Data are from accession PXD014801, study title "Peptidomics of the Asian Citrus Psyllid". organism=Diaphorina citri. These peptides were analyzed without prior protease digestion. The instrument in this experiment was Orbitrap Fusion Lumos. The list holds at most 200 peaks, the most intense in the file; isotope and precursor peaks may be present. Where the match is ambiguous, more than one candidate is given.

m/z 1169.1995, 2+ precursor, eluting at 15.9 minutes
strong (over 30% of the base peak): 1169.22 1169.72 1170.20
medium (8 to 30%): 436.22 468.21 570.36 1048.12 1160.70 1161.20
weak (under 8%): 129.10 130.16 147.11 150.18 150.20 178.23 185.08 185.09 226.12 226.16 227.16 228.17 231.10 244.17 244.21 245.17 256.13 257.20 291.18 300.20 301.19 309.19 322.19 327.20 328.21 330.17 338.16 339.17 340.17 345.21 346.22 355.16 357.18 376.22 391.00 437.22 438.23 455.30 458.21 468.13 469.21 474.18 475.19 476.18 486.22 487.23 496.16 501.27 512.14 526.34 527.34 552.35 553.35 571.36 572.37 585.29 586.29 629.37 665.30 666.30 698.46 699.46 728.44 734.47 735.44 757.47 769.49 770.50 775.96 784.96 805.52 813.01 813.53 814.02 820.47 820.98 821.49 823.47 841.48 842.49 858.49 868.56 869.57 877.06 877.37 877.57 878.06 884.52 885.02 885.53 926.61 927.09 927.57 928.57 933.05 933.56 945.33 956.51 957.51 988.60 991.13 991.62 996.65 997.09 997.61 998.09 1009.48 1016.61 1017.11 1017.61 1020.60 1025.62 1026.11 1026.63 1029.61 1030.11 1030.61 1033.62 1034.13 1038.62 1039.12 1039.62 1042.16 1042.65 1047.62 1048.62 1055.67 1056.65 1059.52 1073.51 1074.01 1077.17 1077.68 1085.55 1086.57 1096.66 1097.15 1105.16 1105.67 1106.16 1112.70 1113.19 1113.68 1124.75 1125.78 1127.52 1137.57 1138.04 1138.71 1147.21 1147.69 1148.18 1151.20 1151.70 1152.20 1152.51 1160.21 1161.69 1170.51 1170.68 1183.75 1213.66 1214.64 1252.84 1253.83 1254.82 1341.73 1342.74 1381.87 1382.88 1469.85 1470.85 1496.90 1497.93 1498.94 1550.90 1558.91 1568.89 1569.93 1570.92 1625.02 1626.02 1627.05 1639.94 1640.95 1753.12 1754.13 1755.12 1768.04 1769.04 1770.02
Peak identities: 129.10: y1-H2O, 147.11: y1, 185.09: b2, 226.16: y2-H2O, 227.16: y2-H2O iso1, 228.17: internal VK, 244.17: y2, 245.17: y2 iso1, 256.13: b3, 257.20: internal KK, 327.20: y3-H2O, 328.21: y3-H2O iso1, 330.17: internal TEV, 339.17: b4-H2O, 340.17: b4-H2O iso1, 345.21: y3, 346.22: y3 iso1, 357.18: b4, 455.30: y4-H2O, 468.21: b5-H2O, 469.21: b5-H2O iso1, 486.22: b5, 487.23: b5 iso1, 552.35: y5-H2O, 553.35: y5-H2O iso1, 570.36: y5, 571.36: y5 iso1, 572.37: y5 iso2, 585.29: b6, 586.29: b6 iso1, 698.46: y6, 699.46: y6 iso1, 769.49: y7, 770.50: y7 iso1, 775.96: b14-H2O(2+), 784.96: b14(2+), 813.01: y14(2+), 820.47: b15(2+), 823.47: b8-H2O, 841.48: b8, 842.49: b8 iso1, 868.56: y8, 869.57: y8 iso1, 877.06: y15(2+), 877.57: y15(2+) iso1, 878.06: y15(2+) iso2, 884.52: b16(2+), 885.02: b16(2+) iso1, 926.61: y16(2+), 933.05: b17(2+), 956.51: b9, 957.51: b9 iso1, 991.13: y17(2+), 996.65: y9, 997.09: b18(2+), 1038.62: b19-H2O(2+), 1039.12: b19-H2O(2+) iso1, 1039.62: b19-H2O(2+) iso2, 1047.62: b19(2+), 1048.12: b19(2+) iso1, 1048.62: b19(2+) iso2, 1077.17: y19(2+), 1077.68: y19(2+) iso1, 1085.55: b10, 1124.75: y10, 1160.21: prec-H2O(2+), 1160.70: prec-NH3(2+), 1161.20: prec-NH3(2+) iso1, 1161.69: prec-NH3(2+) iso2, 1213.66: b11, 1252.84: y11, 1341.73: b12, 1342.74: b12 iso1, 1381.87: y12, 1382.88: y12 iso1, 1469.85: b13, 1470.85: b13 iso1, 1496.90: y13, 1550.90: b14-H2O, 1568.89: b14, 1625.02: y14, 1626.02: y14 iso1, 1639.94: b15, 1640.95: b15 iso1, 1753.12: y15, 1754.13: y15 iso1, 1755.12: y15 iso2, 1768.04: b16, 1769.04: b16 iso1
Best hit: (ac)-AAATEVKKDEKKKVAKPKTPK, 0.99
Precursor error: +2.3 ppm
Matched intensity: 40%
Backbone bonds with an ion: 19 of 20
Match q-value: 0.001
Order not shown by the fragments: A1-A2